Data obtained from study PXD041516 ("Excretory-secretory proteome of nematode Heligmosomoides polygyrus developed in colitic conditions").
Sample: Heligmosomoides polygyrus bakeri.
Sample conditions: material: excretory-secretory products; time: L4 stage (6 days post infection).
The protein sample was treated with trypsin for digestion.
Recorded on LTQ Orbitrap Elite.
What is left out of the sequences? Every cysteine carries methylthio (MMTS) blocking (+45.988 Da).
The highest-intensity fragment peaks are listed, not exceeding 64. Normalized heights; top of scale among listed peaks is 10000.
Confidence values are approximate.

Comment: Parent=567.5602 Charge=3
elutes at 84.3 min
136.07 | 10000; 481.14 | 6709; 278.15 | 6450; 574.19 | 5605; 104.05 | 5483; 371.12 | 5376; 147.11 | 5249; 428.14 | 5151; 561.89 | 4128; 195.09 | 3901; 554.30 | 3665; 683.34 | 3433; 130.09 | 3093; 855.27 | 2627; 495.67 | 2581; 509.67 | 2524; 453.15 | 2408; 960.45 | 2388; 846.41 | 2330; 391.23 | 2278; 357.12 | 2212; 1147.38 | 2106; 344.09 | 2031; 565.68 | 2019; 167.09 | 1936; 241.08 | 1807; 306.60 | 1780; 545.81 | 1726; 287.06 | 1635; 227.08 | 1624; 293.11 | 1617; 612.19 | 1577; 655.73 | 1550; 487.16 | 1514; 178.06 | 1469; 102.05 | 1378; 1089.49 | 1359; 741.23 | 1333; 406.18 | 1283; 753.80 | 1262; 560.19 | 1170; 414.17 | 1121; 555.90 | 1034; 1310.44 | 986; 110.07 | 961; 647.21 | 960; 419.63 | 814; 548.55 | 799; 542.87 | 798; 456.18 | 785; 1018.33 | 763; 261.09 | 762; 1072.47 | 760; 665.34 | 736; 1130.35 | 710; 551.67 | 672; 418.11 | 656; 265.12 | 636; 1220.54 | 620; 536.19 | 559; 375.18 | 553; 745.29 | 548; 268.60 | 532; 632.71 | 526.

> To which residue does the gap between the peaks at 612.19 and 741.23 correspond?
Delta = 129.04; match: glutamate (E) (residue mass 129.04).

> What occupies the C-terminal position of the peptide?
Residue: lysine (K).

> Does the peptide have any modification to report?
No modification to report.

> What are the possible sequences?
1. GHCHMENYEYLMK: 0.99

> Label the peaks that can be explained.
136.07 (Imm-Y), 481.14 (b4), 278.15 (y2), 574.19 (b9++), 104.05 (Imm-M), 371.12 (b6++), 147.11 (y1), 428.14 (b7++), 561.89 (p-NH3+++), 195.09 (b2), 554.30 (y4), 683.34 (y5), 130.09 (y1-NH3), 855.27 (b7), 509.67 (b8++), 453.15 (a4), 960.45 (y7), 846.41 (y6), 391.23 (y3), 1147.38 (b9), 344.09 (b3), 565.68 (b9-NH3++), 167.09 (a2), 241.08 (b4++), 306.60 (b5++), 287.06 (int HC), 293.11 (int YE), 612.19 (b5), 655.73 (b10++), 102.05 (Imm-E), 1089.49 (y8), 741.23 (b6), 753.80 (y11++), 1310.44 (b10), 110.07 (Imm-H), 647.21 (b10-NH3++), 419.63 (b7-NH3++), 548.55 (y12+++), 456.18 (int YEY), 1018.33 (b8), 1072.47 (y8-NH3), 665.34 (y5-H2O), 1130.35 (b9-NH3), 265.12 (int YE-CO), 1220.54 (y9), 745.29 (y11-NH3++)